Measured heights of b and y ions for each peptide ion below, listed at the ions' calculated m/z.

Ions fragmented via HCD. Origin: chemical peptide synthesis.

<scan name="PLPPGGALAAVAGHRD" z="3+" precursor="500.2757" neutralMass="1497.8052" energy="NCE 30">
<masses>134.045 211.144 242.617 278.135 290.146 308.197 327.670 363.188 427.205 484.226 547.789 555.263 590.330 596.315 644.841 654.332 703.414 725.369 774.451 796.406 845.488 909.490 1191.623</masses>
<heights>3 16 3 9 1 1 6 3 3 22 2 34 6 27 100 8 2 7 2 7 4 2 2</heights>
<label>"y1" "b2" "y4 2+" "y5 2+" "y2" "b3" "y6 2+" "y7 2+" "y3" "y4" "y12 2+" "y5" "b7" "y13 2+" "y14 2+" "y6" "b8" "y7" "b9" "y8" "b10" "y9" "y13"</label>
</scan>

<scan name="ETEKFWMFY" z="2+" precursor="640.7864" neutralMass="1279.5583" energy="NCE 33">
<masses>182.081 231.098 329.150 360.140 460.190 476.715 488.235 635.304 821.383 921.433 952.423 1050.475 1099.492</masses>
<heights>100 5 89 3 3 2 7 13 18 3 26 3 5</heights>
<label>"y1" "b2" "y2" "b3" "y3" "b7 2+" "b4" "b5" "b6" "y6" "b7" "y7" "b8"</label>
</scan>

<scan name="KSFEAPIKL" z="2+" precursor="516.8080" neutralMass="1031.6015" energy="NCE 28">
<masses>132.102 216.134 260.197 330.671 373.281 451.261 470.334 492.245 541.371 563.282 660.335 670.413 773.419 817.482 901.514 904.514</masses>
<heights>6 4 41 3 1 3 15 6 11 21 8 4 100 18 7 45</heights>
<label>"y1" "b2" "y2" "b6 2+" "y3" "b8 2+" "y4" "b4" "y5" "b5" "b6" "y6" "b7" "y7" "b8" "y8"</label>
</scan>

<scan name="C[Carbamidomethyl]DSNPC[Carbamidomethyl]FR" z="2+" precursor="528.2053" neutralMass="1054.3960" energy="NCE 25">
<masses>175.119 276.065 290.139 322.187 363.097 477.140 482.218 579.271 693.314 780.346 895.373</masses>
<heights>10 38 7 7 14 15 8 100 20 50 12</heights>
<label>"y1" "b2" "y4 2+" "y2" "b3" "b4" "y3" "y4" "y5" "y6" "y7"</label>
</scan>

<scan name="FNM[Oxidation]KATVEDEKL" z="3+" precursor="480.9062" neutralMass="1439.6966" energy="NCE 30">
<masses>132.102 260.197 262.119 355.171 389.239 404.705 409.154 504.266 516.782 526.740 590.300 608.286 633.309 647.321 655.308 709.334 732.377 808.402 833.425 904.462 1032.557</masses>
<heights>23 55 35 22 48 8 12 53 10 8 35 8 100 62 9 36 33 10 27 18 10</heights>
<label>"y1" "y2" "b2" "b6 2+" "y3" "b7 2+" "b3" "y4" "y9 2+" "b9 2+" "y10 2+" "b5" "y5" "y11 2+" "b11 2+" "b6" "y6" "b7" "y7" "y8" "y9"</label>
</scan>

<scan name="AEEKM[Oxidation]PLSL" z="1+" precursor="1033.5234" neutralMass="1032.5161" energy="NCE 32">
<masses>201.087 330.130 429.271 458.225 576.306 605.260 702.313 815.397 902.429</masses>
<heights>21 41 43 73 22 100 5 17 11</heights>
<label>"b2" "b3" "y4" "b4" "y5" "b5" "b6" "b7" "b8"</label>
</scan>

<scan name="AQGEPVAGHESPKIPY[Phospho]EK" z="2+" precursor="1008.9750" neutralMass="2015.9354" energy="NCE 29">
<masses>200.103 257.124 386.167 519.185 582.288 616.238 653.325 682.816 729.322 816.395 847.406 871.401 909.427 935.922 954.470 976.448 1041.502 1063.480 1170.544 1288.628 1364.625 1401.712 1435.662 1631.783</masses>
<heights>6 2 6 2 4 100 4 1 7 25 2 2 9 5 8 9 5 10 2 7 8 32 5 5</heights>
<label>"b2" "b3" "b4" "y3" "b6" "y4" "b7" "y11 2+" "y5" "y14 2+" "b9" "b16 2+" "y16 2+" "b17 2+" "y7" "b10" "y8" "b11" "y9" "b13" "y11" "b14" "y12" "y14"</label>
</scan>

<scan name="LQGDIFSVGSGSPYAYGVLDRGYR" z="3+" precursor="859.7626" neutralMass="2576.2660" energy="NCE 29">
<masses>175.119 242.150 276.156 299.171 395.204 414.198 468.257 527.282 549.788 551.305 674.351 715.365 758.881 761.383 787.392 830.908 859.418 908.952 952.469 1004.505 1026.003 1082.545 1140.058 1168.569 1232.598</masses>
<heights>5 25 3 5 3 20 1 6 1 15 2 5 4 2 12 12 100 30 76 1 81 25 12 71 2</heights>
<label>"y1" "b2" "y4 2+" "b3" "y3" "b4" "y8 2+" "b5" "y9 2+" "y4" "b6" "y12 2+" "y13 2+" "b7" "y14 2+" "y15 2+" "y16 2+" "y17 2+" "y18 2+" "b10" "y19 2+" "y20 2+" "y21 2+" "y22 2+" "y23 2+"</label>
</scan>

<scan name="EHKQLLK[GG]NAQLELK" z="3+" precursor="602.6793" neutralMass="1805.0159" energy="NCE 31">
<masses>147.113 260.197 267.109 375.219 389.239 395.204 496.288 502.324 523.262 529.304 553.309 585.846 588.828 630.382 636.346 652.857 701.419 709.399 749.430 770.464 773.920 815.462 1057.600</masses>
<heights>54 66 48 4 17 8 13 29 13 22 7 15 7 32 16 7 60 8 12 53 15 100 31</heights>
<label>"y1" "y2" "b2" "b6 2+" "y3" "b3" "b7 2+" "y4" "b4" "y8 2+" "b8 2+" "y9 2+" "b9 2+" "y5" "b5" "b10 2+" "y6" "b11 2+" "b6" "y12 2+" "b12 2+" "y7" "y8"</label>
</scan>